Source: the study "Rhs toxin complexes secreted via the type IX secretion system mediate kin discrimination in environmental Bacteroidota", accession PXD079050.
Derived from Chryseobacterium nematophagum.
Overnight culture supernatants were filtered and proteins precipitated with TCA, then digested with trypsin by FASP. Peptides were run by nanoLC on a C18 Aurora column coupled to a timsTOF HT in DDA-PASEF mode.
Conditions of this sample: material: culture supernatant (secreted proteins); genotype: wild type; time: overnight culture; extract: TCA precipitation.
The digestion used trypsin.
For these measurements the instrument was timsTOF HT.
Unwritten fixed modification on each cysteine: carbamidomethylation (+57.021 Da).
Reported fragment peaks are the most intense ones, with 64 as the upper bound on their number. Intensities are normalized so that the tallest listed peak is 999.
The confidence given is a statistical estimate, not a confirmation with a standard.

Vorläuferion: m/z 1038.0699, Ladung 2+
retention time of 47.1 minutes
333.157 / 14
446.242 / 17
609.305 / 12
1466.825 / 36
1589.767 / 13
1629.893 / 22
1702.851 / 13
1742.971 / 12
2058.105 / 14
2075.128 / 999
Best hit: NFAIYPNPSKDEVNILLK, 90%
PTMs: none
Molecular formula: C96H151N23O28
Precursor error: +7.4 ppm
Intensity explained: 99%
Cleavages seen: 5 of 17
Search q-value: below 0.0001
Neutral mass: 2074.125 Da
Fragment assignments:
333.157 / 14 [b3]
446.242 / 17 [b4]
609.305 / 12 [b5]
1466.825 / 36 [y13]
1589.767 / 13 [b14]
1629.893 / 22 [y14]
1702.851 / 13 [b15]
1742.971 / 12 [y15]
2058.105 / 14 [none]
2075.128 / 999 [p]